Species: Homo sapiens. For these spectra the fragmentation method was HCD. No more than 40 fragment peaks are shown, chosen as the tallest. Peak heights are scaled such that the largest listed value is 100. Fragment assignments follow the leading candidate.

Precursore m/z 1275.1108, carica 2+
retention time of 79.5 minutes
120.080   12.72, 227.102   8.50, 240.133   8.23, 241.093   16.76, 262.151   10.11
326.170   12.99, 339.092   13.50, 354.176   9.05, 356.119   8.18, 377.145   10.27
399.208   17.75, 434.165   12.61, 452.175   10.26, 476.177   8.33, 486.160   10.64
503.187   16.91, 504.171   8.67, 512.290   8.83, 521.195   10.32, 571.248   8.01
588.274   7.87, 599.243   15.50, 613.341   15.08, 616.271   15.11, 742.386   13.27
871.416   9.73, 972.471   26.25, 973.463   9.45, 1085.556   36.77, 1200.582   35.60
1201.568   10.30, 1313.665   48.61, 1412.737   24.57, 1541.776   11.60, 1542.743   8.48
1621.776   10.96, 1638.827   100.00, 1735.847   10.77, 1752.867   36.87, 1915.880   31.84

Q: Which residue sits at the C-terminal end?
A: R, that is, arginine.

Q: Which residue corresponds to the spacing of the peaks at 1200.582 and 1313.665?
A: Difference 113.083, in line with leucine or isoleucine (L/I) (residue mass 113.084).

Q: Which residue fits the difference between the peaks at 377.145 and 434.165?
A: Difference 57.020, in line with glycine (G) (residue mass 57.021).

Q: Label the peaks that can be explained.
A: 262.151 (y2) | 399.208 (y3) | 512.290 (y4) | 613.341 (y5) | 742.386 (y6) | 871.416 (y7) | 972.471 (y8) | 1085.556 (y9) | 1200.582 (y10) | 1313.665 (y11) | 1412.737 (y12) | 1541.776 (y13) | 1638.827 (y14) | 1752.867 (y15) | 1201.568 (y21^2+) | 377.145 (b3) | 434.165 (b4) | 521.195 (b5) | 1735.847 (y15-17) | 503.187 (b5-18) | 504.171 (b5-17) | 616.271 (b6-18) | 227.102 (PE internal) | 326.170 (PEV internal) | 120.080 (Imm-F)

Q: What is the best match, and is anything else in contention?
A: FDNGSIYNPEVLDITEETLHSR
Certainty: confident, 99%
Other candidates: nothing close

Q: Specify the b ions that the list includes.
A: b3, b4 and b5.